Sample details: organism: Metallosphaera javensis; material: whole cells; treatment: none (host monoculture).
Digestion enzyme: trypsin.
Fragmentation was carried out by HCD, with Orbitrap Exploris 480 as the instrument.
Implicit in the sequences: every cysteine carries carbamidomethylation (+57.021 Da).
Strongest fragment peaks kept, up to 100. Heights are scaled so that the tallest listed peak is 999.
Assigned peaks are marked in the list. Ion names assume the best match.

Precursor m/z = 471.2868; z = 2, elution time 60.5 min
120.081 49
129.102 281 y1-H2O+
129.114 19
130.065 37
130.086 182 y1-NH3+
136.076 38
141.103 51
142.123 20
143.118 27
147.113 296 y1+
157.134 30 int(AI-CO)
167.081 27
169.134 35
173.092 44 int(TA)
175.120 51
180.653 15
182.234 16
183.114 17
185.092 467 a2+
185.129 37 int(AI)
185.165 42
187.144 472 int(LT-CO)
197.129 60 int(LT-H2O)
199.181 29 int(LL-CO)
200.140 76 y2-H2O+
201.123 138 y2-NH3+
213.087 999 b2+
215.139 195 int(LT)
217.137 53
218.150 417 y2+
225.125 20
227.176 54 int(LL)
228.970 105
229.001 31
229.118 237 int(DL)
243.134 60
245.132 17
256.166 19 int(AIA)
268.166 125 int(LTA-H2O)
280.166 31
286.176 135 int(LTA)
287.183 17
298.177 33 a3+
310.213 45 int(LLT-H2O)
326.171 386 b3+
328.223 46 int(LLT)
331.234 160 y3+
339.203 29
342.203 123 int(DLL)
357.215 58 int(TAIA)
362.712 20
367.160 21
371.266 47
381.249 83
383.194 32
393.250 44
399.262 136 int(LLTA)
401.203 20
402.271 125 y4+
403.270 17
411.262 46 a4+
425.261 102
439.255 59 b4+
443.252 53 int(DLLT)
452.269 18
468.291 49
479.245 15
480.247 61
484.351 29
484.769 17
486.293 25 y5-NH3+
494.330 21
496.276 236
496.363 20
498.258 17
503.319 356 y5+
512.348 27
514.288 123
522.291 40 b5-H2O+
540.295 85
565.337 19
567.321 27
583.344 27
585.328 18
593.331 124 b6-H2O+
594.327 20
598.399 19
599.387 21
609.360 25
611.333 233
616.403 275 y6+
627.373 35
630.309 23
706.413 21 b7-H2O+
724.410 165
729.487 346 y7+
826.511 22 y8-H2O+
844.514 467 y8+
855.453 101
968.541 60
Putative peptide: PDLLTAIAK
Probability: 0.99
Chemical formula: C43H76N10O13
Calculated mass: 940.5593 Da
Precursor mass error: -0.3 ppm
Matched intensity: 73%
Bond coverage: 8 of 8
Cleavage: one end was not made by the enzyme